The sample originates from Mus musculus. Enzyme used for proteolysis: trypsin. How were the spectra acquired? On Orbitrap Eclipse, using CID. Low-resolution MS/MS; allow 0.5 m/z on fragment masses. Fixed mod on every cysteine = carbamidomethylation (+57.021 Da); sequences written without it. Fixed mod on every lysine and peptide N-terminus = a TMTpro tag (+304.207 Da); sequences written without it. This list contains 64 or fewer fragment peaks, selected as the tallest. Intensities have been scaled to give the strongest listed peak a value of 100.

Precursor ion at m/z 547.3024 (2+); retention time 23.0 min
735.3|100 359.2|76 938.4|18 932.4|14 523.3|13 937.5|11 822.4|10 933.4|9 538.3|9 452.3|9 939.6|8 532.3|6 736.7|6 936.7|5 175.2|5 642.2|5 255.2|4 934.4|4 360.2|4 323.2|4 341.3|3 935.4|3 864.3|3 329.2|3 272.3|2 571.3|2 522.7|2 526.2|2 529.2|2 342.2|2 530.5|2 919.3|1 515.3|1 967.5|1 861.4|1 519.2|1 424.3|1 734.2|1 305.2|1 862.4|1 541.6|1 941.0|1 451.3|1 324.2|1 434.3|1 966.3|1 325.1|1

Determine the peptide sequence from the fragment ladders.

With m/z 547.3024 and charge 2+, the precursor has a neutral mass of 1092.590 Da.

y series, C-terminal end first, starting from the mass of water plus a proton (19.018):
y1 175.2: +156.2 = R
y2 272.3: +97.1 = P
y3 359.2: +86.9 = S
y5 571.3: +212.1 = a mass that would fit D + P, or L/I + V
y6 642.2: +70.9 = A
Last y ion to MH+: 451.4 = F with the terminal +304.21

The b series goes from the N-terminus, and its starting value is a proton (1.007):
b1 452.3: +451.3 = F with the terminal +304.21
b2 523.3: +71.0 = A
b4 735.3: +212.0 = a mass that would fit D + P, or L/I + V
b5 822.4: +87.1 = S
From the last b ion to the whole peptide (MH+ - H2O): 253.2 = a mass that would fit P + R

Reading, N- to C-terminus: FA[gap 212.0]SPR (unresolved stretches are given as masses).

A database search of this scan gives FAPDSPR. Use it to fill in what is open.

Gap 212.0 -> PD (212.080)
The peptide's calculated mass is 1092.589 Da.

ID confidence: fairly confident, 95%
Ion assignments:
735.3: b_4
359.2: y_3
523.3: b_2
822.4: b_5
538.3: precursor-H2O^2
452.3: b_1
175.2: y_1
642.2: y_6
255.2: y_2-NH3
360.2: y_3 M+1
341.3: y_3-H2O
272.3: y_2
571.3: y_5